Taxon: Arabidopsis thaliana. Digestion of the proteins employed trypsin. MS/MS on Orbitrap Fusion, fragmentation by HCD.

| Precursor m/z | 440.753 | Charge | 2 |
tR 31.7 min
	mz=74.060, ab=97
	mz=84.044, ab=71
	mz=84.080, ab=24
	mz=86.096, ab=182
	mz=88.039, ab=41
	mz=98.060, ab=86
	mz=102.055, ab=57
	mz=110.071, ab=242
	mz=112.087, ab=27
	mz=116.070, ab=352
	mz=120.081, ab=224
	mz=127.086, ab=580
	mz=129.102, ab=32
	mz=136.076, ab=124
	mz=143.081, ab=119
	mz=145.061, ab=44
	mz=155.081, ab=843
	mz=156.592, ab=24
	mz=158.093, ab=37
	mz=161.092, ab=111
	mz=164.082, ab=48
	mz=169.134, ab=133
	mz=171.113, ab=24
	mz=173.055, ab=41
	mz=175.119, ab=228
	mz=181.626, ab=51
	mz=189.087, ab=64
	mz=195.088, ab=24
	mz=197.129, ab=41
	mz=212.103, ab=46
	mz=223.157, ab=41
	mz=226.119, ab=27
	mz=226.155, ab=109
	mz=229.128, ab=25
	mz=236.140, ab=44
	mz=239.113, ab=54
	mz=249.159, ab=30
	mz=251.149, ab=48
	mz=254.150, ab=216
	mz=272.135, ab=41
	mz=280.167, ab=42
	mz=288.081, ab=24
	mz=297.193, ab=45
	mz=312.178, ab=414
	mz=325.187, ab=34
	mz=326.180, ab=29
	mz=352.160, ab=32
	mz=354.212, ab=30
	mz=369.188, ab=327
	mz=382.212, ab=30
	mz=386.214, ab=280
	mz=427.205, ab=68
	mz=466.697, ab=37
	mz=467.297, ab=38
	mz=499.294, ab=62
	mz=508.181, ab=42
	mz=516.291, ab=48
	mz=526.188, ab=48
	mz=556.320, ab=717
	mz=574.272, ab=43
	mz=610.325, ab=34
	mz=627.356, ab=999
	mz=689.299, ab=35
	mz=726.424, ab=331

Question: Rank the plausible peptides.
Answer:
1) GPVAGIPNR | 0.99

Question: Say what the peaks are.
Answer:
ion	m/z
Imm-L/I	86.096
Imm-R-NH3	112.087
a2	127.086
b2	155.081
y1-NH3	158.093
int PV-CO	169.134
int VA	171.113
y1	175.119
int PV	197.129
int PN	212.103
a3	226.155
b3-H2O	236.140
b3	254.150
y2-NH3	272.135
a4	297.193
b4	325.187
a5	354.212
y3-NH3	369.188
b5	382.212
y3	386.214
y4	499.294
y5	556.320
y6-NH3	610.325
y6	627.356
y7	726.424

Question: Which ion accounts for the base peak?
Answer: m/z 627.356 = y6; the last 6 residues (AGIPNR), charge 1+.

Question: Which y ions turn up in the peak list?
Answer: y1, y3, y4, y5, y6 and y7.

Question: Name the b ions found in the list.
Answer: b2, b3, b4 and b5.

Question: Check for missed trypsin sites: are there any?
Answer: None present.